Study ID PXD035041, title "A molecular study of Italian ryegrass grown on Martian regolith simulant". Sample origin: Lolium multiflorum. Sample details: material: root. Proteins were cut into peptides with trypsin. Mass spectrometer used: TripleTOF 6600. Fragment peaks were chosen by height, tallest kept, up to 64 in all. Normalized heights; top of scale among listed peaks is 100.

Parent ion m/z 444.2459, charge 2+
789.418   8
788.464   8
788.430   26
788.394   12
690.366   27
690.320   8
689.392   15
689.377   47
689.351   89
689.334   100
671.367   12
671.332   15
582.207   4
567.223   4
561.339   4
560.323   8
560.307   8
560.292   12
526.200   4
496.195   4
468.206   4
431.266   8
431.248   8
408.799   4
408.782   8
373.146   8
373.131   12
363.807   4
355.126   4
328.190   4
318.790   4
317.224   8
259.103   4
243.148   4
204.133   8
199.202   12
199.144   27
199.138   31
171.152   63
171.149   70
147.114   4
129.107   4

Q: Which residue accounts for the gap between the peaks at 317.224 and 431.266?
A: Subtraction gives 114.042, which matches the residue mass of asparagine (N) (114.043).

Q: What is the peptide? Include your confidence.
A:
#1 VVEENLGK (99%)

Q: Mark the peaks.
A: 689.351 is y_6; 171.149 is a_2; 199.144 is b_2; 788.430 is y_7; 671.332 is y_6-H2O; 204.133 is y_2; 317.224 is y_3; 431.266 is y_4; 560.307 is y_5; 129.107 is y_1-H2O; 147.114 is y_1; 328.190 is b_3

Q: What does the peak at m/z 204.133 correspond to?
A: The ion at m/z 204.133 is y_2, corresponding to the last 2 residues (GK), charge 1+.

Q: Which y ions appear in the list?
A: y1, y2, y3, y4, y5, y6 and y7.

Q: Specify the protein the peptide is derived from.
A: glutathione transferase (QYE76_055076, A0AAD8SZQ8), residues 131 to 138.